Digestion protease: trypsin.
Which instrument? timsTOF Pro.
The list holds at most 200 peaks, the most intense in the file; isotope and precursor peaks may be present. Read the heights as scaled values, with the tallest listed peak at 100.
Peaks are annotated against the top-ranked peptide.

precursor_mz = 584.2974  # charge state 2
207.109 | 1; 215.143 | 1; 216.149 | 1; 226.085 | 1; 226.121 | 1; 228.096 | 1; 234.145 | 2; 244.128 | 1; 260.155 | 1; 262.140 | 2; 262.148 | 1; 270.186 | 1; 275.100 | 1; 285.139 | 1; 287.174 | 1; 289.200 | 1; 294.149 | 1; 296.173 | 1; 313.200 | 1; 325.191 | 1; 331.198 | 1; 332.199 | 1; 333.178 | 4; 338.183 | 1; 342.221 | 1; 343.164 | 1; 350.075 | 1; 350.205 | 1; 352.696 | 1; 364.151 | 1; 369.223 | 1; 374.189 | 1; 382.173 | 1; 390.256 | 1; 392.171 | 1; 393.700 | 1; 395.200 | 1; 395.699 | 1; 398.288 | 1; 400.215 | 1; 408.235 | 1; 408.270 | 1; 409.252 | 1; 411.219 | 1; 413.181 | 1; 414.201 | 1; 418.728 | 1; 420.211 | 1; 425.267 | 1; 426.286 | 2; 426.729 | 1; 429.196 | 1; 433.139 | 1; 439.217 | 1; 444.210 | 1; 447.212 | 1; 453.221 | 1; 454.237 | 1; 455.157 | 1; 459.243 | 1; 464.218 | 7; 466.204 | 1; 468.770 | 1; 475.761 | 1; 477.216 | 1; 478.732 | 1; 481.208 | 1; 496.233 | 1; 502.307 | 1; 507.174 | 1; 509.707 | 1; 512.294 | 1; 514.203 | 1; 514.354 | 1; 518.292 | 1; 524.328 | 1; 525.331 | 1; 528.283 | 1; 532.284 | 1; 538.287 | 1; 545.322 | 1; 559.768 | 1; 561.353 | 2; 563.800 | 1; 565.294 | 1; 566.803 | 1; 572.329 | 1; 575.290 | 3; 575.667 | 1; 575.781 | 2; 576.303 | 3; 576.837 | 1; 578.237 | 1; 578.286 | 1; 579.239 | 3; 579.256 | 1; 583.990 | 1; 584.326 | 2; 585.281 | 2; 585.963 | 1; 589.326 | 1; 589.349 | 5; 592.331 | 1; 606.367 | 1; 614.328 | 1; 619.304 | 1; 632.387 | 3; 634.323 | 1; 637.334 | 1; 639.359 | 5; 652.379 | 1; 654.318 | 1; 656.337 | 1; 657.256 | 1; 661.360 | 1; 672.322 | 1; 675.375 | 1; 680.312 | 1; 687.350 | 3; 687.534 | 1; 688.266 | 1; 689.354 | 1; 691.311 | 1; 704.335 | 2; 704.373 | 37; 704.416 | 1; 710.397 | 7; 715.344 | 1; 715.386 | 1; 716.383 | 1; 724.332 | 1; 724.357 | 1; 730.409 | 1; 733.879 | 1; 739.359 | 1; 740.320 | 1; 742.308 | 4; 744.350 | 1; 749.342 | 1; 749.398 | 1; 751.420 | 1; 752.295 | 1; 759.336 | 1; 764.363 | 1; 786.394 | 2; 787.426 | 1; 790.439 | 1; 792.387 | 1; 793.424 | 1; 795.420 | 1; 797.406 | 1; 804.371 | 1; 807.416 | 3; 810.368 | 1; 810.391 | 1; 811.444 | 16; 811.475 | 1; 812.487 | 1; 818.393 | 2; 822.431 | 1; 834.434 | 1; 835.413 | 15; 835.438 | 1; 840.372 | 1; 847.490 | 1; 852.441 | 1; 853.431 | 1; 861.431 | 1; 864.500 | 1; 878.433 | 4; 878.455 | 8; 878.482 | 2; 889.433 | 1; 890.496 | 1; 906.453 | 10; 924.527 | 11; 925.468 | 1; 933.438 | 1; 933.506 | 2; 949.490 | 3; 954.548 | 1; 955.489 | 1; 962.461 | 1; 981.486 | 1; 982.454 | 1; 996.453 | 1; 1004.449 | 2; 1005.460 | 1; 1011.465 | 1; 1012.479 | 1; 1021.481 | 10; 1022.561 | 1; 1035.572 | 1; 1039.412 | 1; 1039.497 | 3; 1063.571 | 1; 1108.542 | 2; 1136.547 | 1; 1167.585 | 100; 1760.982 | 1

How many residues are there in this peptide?
Residues: 10.

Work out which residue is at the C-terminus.
Lysine (K)

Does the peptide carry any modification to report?
Modifications to report: none.

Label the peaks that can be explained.
1167.585 (precursor); 704.373 (b6); 835.413 (b7); 1021.481 (b9); 906.453 (b8); 878.455 (a8); 464.218 (y4); 589.349 (b5); 333.178 (y3); 742.308 (y6); 579.239 (y5); 687.350 (b6-NH3); 575.290 (precursor-H2O 2+); 807.416 (a7); 1004.449 (b9-NH3); 262.140 (y2); 426.286 (b4); 575.781 (precursor-NH3 2+); 818.393 (b7-NH3); 561.353 (a5); 296.173 (b3-NH3); 398.288 (a4); 313.200 (b3); 572.329 (b5-NH3); 1005.460 (b9-NH3 isotope); 408.270 (b4-H2O); 409.252 (b4-NH3); 889.433 (b8-NH3); 352.696 (b6 2+); 244.128 (y2-H2O); 433.139 (int(DMAD))

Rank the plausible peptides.
RGVLYDMADK
Confidence in the match: confident

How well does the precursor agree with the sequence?
The m/z should be 584.2950 in theory, so the error is +4.2 ppm.

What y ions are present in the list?
y2, y3, y4, y5 and y6.